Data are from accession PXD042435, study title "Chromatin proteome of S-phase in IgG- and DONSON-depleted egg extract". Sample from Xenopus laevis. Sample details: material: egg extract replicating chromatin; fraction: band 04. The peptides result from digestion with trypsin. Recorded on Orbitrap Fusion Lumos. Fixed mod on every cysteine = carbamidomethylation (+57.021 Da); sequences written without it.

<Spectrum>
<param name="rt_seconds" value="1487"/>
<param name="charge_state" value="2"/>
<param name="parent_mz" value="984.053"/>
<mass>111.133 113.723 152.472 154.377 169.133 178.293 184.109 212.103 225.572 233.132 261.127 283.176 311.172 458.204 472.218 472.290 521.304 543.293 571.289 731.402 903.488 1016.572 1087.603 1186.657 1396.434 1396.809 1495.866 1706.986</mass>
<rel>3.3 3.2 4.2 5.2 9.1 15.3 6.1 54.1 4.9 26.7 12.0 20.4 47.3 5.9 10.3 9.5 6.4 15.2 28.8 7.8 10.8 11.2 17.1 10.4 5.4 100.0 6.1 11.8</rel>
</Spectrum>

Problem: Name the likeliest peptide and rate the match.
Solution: M[Oxidation]LPNVPIVALTATASPSIR, 0.99

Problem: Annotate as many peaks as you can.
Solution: y4 (472.290), y7 (731.402), y9 (903.488), y10 (1016.572), y11 (1087.603), y12 (1186.657), y14 (1396.809), y15 (1495.866), y17 (1706.986), b2 (261.127), b4 (472.218), b5 (571.289), a2 (233.132), a5 (543.293), PN-CO internal (184.109), PN internal (212.103), PNV internal (311.172), PNVPI internal (521.304)

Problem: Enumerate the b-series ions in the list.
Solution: b2, b4 and b5.

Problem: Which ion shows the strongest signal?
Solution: That peak, m/z 1396.809, is y14: the last 14 residues (PIVALTATASPSIR), charge 1+.